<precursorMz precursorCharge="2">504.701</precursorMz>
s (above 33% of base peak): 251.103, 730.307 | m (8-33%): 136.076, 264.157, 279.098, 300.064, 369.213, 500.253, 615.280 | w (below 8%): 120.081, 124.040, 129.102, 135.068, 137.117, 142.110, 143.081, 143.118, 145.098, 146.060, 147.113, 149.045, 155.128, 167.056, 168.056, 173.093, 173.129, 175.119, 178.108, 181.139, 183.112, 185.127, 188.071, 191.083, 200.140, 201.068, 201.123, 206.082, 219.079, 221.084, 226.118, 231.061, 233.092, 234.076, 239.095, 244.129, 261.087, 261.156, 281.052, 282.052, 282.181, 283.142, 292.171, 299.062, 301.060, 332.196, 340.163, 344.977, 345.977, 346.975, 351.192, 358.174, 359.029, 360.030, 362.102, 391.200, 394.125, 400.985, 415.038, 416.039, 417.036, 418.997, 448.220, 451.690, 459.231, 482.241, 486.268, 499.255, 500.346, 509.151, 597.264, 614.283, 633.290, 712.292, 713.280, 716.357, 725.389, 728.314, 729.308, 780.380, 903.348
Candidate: DYDDMSPR[Label:13C(6)15N(4)]
Certainty: 0.99
PTMs: a heavy SILAC label on R8
Cleavages seen: 6 of 7
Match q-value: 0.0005
Species: Homo sapiens
Observed mass: 1007.387 Da
Order not shown by the fragments: D1-Y2
Interpreted peaks:
251.10  a2
730.31  y6
500.25  y4
136.08  imm(Y)
615.28  y5
369.21  y3
279.10  b2
282.18  y2
185.13  y1
712.29  y6-H2O
394.13  b3
261.09  b2-H2O
219.08  MS internal
231.06  DD internal
597.26  y5-H2O
509.15  b4
713.28  y6-NH3
482.24  y4-H2O
201.07  MS-H2O internal
362.10  DDM internal

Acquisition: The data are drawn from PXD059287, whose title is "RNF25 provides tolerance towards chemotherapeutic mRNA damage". The sample comes from Homo sapiens. The sample: strain: HAP1; material: cells; dose: 5 µM; time: 4 hours; extract: diGly (ubiquitin remnant) peptide enrichment. Digestion: trypsin. Instrument: Q Exactive Plus (fragmentation by HCD).